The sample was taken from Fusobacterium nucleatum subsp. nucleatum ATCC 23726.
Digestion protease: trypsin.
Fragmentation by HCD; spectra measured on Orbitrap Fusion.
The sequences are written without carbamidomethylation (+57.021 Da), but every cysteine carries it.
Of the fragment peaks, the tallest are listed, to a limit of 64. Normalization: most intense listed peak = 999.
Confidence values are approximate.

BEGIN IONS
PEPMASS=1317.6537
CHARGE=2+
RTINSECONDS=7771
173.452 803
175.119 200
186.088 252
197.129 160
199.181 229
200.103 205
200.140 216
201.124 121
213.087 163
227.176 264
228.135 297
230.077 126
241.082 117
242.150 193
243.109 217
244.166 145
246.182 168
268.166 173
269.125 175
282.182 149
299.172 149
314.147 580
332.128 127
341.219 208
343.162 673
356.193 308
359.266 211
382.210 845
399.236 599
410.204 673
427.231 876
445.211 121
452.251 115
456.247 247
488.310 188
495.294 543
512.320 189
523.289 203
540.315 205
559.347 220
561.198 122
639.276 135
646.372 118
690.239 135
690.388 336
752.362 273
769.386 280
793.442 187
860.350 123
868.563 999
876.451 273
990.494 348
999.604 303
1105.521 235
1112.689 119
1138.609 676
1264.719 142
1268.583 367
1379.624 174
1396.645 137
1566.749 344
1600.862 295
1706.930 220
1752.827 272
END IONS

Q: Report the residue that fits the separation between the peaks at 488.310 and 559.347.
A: The step is 71.037; alanine (A) has residue mass 71.037 and matches it.

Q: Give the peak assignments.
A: 246.182 -> y2 | 359.266 -> y3 | 488.310 -> y4 | 559.347 -> y5 | 690.388 -> y6 | 876.451 -> y8 | 990.494 -> y9 | 1105.521 -> y10 | 1268.583 -> y11 | 1396.645 -> y12 | 1566.749 -> y14 | 1752.827 -> y15 | 200.103 -> b3 | 314.147 -> b4 | 427.231 -> b5 | 540.315 -> b6 | 769.386 -> b8 | 1379.624 -> y12-17 | 410.204 -> b5-17 | 523.289 -> b6-17 | 752.362 -> b8-17 | 399.236 -> a5 | 512.320 -> a6 | 243.109 -> int GAN | 299.172 -> int ANI | 332.128 -> int EMA | 341.219 -> int NII | 343.162 -> int IND | 356.193 -> int GANI | 445.211 -> int MAEL | 456.247 -> int IIND

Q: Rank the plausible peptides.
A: AGANIINDIWGLQYDNGEMAELVK
Chance of being right: 0.99

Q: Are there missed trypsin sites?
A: Missed sites: 0.

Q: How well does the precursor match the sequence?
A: The calculated m/z equals 1317.6471; accordingly, the error equals +5.0 ppm.